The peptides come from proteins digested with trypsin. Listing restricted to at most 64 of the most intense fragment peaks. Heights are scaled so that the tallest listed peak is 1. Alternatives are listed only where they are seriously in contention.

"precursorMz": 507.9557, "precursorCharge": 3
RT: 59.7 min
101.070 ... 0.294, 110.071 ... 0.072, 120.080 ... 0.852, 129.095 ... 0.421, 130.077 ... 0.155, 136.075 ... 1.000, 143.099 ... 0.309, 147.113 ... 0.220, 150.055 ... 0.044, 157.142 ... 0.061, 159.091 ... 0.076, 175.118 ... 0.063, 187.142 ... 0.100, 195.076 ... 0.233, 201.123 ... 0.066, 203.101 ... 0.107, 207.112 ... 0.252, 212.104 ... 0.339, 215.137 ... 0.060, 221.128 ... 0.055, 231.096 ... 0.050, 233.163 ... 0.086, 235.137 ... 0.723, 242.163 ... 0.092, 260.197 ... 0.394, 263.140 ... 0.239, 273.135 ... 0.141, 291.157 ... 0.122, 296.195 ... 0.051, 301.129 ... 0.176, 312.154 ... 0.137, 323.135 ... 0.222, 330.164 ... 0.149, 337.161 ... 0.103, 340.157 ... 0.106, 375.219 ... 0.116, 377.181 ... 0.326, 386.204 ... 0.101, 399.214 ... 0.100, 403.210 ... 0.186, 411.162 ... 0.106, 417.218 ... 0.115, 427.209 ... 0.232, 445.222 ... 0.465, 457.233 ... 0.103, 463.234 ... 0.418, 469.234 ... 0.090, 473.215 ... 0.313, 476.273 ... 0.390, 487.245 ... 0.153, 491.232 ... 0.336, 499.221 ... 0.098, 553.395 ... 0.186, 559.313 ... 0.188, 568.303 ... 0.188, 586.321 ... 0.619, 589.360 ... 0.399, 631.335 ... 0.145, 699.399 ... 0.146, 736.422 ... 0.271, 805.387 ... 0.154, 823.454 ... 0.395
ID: KQETVLSFLTDLK (0.99)
Bond coverage: 10 of 12; Precursor neutral mass: 1520.845 Da; Order not fixed by the main ion series: K1-E3
Assignments: 101.070 imm. Q | 120.080 b2-H2O²⁺ | 147.113 y1 | 260.197 y2 | 312.154 int ETV-H2O | 330.164 int ETV | 375.219 y3 | 386.204 b3 | 469.234 b4-H2O | 476.273 y4 | 487.245 b4 | 568.303 b5-H2O | 586.321 b5 | 589.360 y5 | 699.399 b6 | 736.422 y6 | 823.454 y7